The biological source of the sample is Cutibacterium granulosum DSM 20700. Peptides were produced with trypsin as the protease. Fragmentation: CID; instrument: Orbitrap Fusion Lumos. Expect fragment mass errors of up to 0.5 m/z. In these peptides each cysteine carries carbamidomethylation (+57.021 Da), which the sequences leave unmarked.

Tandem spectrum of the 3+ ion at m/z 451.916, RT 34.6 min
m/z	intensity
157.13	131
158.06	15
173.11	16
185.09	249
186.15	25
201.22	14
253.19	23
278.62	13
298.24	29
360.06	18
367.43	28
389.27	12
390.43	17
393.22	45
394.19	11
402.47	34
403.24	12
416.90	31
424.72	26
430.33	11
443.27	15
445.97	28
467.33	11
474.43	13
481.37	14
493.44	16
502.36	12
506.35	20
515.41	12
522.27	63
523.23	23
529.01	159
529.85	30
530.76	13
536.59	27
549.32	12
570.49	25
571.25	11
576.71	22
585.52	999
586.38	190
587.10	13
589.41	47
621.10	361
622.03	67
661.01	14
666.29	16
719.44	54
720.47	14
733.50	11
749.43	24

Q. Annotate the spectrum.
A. 393.22 [y3 +SMR], 522.27 [y4 +E], 749.43 [y6 +QV], 424.72 [y7++ +V], 529.01 [y9++ +AH], 585.52 [y10++ +I], 621.10 [y11++ +A], 185.09 [b2 +LA], 298.24 [b3 +I], 506.35 [b5 +AH], 367.43 [b7++ +VQ], 416.90 [b8++ +V], 157.13 [a2 or y1-H2O], 394.19 [y3 iso1], 523.23 [y4 iso1]

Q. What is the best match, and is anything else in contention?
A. LAIAHVQVESMR, probability 0.99

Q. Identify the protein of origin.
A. Aerotaxis receptor Aer (H641_04578, U1GFM5), residues 301 to 312 (other genes whose proteins hold it: 1).